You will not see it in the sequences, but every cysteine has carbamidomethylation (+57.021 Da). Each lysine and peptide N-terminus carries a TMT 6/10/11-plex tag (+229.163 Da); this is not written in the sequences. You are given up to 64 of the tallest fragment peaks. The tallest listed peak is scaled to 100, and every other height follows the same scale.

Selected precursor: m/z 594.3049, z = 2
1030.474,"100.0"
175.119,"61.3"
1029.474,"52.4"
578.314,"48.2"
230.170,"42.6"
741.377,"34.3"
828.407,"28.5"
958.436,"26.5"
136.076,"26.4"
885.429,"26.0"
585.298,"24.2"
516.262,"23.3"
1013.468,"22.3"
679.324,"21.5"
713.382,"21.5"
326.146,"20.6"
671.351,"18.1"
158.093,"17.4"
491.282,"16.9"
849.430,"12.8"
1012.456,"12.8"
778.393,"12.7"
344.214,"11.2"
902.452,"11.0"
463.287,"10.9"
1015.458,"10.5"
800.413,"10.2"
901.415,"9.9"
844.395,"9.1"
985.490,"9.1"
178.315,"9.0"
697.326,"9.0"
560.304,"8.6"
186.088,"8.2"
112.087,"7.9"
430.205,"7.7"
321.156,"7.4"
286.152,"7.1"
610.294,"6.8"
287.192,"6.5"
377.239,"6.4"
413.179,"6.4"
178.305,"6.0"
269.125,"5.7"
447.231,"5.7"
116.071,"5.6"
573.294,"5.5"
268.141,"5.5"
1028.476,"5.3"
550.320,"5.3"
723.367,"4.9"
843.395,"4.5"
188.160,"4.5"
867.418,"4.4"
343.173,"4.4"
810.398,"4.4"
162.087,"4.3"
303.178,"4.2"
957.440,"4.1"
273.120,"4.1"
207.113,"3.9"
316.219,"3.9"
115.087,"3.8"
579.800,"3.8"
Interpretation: GGFSYSGQR - 0.99
Modifications: only the fixed ones
Formula: C49[13C]4H79N14[15N]O16
Monoisotopic mass: 1186.5934 Da
Share of listed intensity explained: 53%
Bond coverage: 8 of 8
Residues the ladder does not order: none
Assignments: 175.119 y1 | 303.178 y2 | 447.231 y4 | 610.294 y5 | 697.326 y6 | 844.395 y7 | 901.415 y8 | 287.192 b1 | 344.214 b2 | 491.282 b3 | 578.314 b4 | 741.377 b5 | 828.407 b6 | 885.429 b7 | 158.093 y1-17 | 286.152 y2-17 | 343.173 y3-17 | 430.205 y4-17 | 560.304 b4-18 | 723.367 b5-18 | 810.398 b6-18 | 867.418 b7-18 | 316.219 a2 | 463.287 a3 | 550.320 a4 | 713.382 a5 | 800.413 a6 | 585.298 parent-18(2+) | 186.088 int. GQ | 273.120 int. SGQ | 112.087 immonium R-17 | 136.076 immonium Y | 230.170 intact tag

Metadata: Sample species: Arabidopsis thaliana. The sample: strain: Col-4; material: seedlings; genotype: wild type; medium: half-strength Murashige and Skoog, 1% sucrose, agar; fraction: 5. Digestion enzyme: trypsin. Instrument used: Orbitrap Fusion Lumos. Fragmentation used: HCD.